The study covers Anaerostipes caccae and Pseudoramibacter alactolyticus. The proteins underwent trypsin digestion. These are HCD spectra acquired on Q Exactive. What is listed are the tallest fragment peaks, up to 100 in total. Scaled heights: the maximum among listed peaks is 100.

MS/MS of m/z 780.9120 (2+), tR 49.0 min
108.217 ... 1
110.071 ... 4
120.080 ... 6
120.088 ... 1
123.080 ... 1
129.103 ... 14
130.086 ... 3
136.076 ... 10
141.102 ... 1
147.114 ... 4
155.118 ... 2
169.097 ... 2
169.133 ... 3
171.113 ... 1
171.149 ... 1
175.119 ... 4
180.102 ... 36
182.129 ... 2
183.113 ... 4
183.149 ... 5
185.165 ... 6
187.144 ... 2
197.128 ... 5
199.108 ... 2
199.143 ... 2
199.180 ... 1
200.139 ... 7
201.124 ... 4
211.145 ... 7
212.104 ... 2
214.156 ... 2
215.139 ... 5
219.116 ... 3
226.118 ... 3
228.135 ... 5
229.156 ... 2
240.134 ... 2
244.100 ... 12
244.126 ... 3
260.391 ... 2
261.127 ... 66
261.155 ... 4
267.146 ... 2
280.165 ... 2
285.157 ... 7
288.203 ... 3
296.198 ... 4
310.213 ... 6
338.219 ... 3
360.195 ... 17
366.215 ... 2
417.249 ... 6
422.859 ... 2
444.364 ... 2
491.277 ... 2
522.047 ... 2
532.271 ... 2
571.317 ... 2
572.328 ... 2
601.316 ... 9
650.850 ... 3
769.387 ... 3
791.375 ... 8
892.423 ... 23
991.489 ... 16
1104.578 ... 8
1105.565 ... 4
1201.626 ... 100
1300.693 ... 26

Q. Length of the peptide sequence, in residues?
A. 13 residues long.

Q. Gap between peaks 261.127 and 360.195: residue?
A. The residue mass of valine (V) is 99.068, which matches the gap of 99.068.

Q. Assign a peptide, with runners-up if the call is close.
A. IM(ox)VPLVTC(cam)VDELR (confidence 0.99)

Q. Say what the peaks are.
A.
175.119  y1
288.203  y2
417.249  y3
532.271  y4
791.375  y6
892.423  y7
991.489  y8
1104.578  y9
1201.626  y10
601.316  y10++
1300.693  y11
650.850  y11++
261.127  b2
360.195  b3
197.128  b2-CH4SO
296.198  b3-CH4SO
183.113  internal VT-H2O
183.149  internal PL-CO
201.124  internal VT
211.145  internal PL
310.213  internal VPL

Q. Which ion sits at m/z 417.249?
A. Ion y3 is the peak at m/z 417.249: the last 3 residues (ELR), charge 1+.

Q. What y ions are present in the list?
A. y1, y2, y3, y4, y6, y7, y8, y9, y10 and y11.